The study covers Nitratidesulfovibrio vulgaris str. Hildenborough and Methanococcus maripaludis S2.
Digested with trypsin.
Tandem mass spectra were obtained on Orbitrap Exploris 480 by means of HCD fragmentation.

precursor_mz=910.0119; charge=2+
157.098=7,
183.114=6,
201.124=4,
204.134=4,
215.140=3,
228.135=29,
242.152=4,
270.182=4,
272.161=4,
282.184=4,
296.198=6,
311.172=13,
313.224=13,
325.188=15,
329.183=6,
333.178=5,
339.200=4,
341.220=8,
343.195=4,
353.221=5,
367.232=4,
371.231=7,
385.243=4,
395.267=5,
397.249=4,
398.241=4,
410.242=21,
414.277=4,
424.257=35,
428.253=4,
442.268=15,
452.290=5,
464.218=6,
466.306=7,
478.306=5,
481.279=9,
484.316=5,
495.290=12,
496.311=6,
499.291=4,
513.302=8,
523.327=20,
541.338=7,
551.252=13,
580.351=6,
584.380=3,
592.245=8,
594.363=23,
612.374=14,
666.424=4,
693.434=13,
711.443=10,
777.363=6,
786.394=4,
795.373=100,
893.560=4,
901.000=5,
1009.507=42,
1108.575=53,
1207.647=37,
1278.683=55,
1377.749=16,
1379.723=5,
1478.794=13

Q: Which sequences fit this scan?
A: VGALTVAVVTLPFSMEGK (confidence 0.99)

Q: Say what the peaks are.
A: {"y7": 795.373, "y12": 1278.683, "y10": 1108.575, "y9": 1009.507, "y11": 1207.647, "b5-H2O": 424.257, "b3": 228.135, "b7-H2O": 594.363, "b6-H2O": 523.327, "y13": 1377.749, "b5": 442.268, "b7": 612.374, "a4": 313.224, "y14": 1478.794, "b8-H2O": 693.434, "y5": 551.252, "b8": 711.443, "internal PFSME": 592.245, "b4": 341.220, "b2": 157.098, "b6": 541.338, "internal TVAV": 371.231, "internal TV-H2O": 183.114, "y7-H2O": 777.363, "y4": 464.218, "precursor-H2O²⁺": 901.000, "y3": 333.178, "y2": 204.134, "internal TVA": 272.161, "internal VAV": 270.182, "internal TV": 201.124, "internal GAL": 242.152, "internal LT": 215.140, "a7": 584.380}

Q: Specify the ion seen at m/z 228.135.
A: What appears at m/z 228.135 is b3, namely the first 3 residues (VGA), charge 1+.

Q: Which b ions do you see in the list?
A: b2, b3, b4, b5, b6, b7 and b8.

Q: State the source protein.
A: Cell division protein FtsZ (ftsZ, Q6LXB6, Methanococcus maripaludis), residues 148 to 165.